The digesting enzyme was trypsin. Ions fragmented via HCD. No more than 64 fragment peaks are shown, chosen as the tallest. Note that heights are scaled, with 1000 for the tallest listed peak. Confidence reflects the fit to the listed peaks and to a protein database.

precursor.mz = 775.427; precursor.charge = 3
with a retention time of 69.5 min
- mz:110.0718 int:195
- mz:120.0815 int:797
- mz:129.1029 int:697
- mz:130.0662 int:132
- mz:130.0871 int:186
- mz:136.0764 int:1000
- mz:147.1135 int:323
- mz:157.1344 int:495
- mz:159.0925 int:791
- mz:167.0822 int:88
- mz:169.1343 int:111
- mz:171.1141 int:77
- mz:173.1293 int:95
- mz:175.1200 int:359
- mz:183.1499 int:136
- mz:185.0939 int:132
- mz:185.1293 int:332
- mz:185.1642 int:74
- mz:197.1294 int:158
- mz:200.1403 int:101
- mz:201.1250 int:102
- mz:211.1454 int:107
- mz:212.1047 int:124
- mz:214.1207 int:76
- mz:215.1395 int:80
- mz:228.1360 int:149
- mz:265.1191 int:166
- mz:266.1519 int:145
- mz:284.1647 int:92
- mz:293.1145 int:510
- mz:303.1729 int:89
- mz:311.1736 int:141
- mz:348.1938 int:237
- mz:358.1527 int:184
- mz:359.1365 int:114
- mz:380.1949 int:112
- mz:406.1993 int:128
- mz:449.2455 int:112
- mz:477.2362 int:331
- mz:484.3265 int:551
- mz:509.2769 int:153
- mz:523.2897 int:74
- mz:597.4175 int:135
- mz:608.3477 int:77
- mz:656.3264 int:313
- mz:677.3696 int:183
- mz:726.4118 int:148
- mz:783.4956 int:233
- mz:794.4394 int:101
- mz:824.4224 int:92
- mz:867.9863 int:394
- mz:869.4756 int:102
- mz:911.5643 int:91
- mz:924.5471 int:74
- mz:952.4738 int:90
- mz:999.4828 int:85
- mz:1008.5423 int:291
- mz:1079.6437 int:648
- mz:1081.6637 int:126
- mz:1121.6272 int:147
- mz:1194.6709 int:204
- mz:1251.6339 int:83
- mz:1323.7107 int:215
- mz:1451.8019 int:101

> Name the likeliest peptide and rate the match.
{"AIYEIPSVKEDPAQWIPVLR": "secure"}

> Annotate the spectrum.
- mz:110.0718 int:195 [unassigned]
- mz:120.0815 int:797 [unassigned]
- mz:129.1029 int:697 [unassigned]
- mz:130.0662 int:132 [unassigned]
- mz:130.0871 int:186 [unassigned]
- mz:136.0764 int:1000 [Imm-Y]
- mz:147.1135 int:323 [unassigned]
- mz:157.1344 int:495 [a2]
- mz:159.0925 int:791 [Imm-W]
- mz:167.0822 int:88 [int(PS-H2O)]
- mz:169.1343 int:111 [int(PV-CO)]
- mz:171.1141 int:77 [unassigned]
- mz:173.1293 int:95 [unassigned]
- mz:175.1200 int:359 [y1]
- mz:183.1499 int:136 [int(IP-CO)]
- mz:185.0939 int:132 [int(PS)]
- mz:185.1293 int:332 [b2]
- mz:185.1642 int:74 [unassigned]
- mz:197.1294 int:158 [int(PV)]
- mz:200.1403 int:101 [unassigned]
- mz:201.1250 int:102 [unassigned]
- mz:211.1454 int:107 [int(IP)]
- mz:212.1047 int:124 [unassigned]
- mz:214.1207 int:76 [unassigned]
- mz:215.1395 int:80 [unassigned]
- mz:228.1360 int:149 [unassigned]
- mz:265.1191 int:166 [int(YE-CO)]
- mz:266.1519 int:145 [int(PSV-H2O)]
- mz:284.1647 int:92 [int(PSV)]
- mz:293.1145 int:510 [int(YE)]
- mz:303.1729 int:89 [unassigned]
- mz:311.1736 int:141 [unassigned]
- mz:348.1938 int:237 [b3]
- mz:358.1527 int:184 [unassigned]
- mz:359.1365 int:114 [unassigned]
- mz:380.1949 int:112 [unassigned]
- mz:406.1993 int:128 [int(IYE)]
- mz:449.2455 int:112 [a4]
- mz:477.2362 int:331 [b4]
- mz:484.3265 int:551 [y4]
- mz:509.2769 int:153 [unassigned]
- mz:523.2897 int:74 [unassigned]
- mz:597.4175 int:135 [y5]
- mz:608.3477 int:77 [unassigned]
- mz:656.3264 int:313 [int(PSVKED)]
- mz:677.3696 int:183 [unassigned]
- mz:726.4118 int:148 [y12++]
- mz:783.4956 int:233 [y6]
- mz:794.4394 int:101 [unassigned]
- mz:824.4224 int:92 [unassigned]
- mz:867.9863 int:394 [y15++]
- mz:869.4756 int:102 [unassigned]
- mz:911.5643 int:91 [y7]
- mz:924.5471 int:74 [unassigned]
- mz:952.4738 int:90 [unassigned]
- mz:999.4828 int:85 [unassigned]
- mz:1008.5423 int:291 [unassigned]
- mz:1079.6437 int:648 [y9]
- mz:1081.6637 int:126 [unassigned]
- mz:1121.6272 int:147 [unassigned]
- mz:1194.6709 int:204 [y10]
- mz:1251.6339 int:83 [unassigned]
- mz:1323.7107 int:215 [y11]
- mz:1451.8019 int:101 [y12]

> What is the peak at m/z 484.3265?
You are looking at y4 at m/z 484.3265, which corresponds to the last 4 residues (PVLR), charge 1+.

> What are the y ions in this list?
y1, y4, y5, y6, y7, y9, y10, y11, y12 and y15.

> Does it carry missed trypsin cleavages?
The number of missed sites is 1: after K9.

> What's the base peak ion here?
It is Imm-Y at m/z 136.0764: the immonium ion of tyrosine.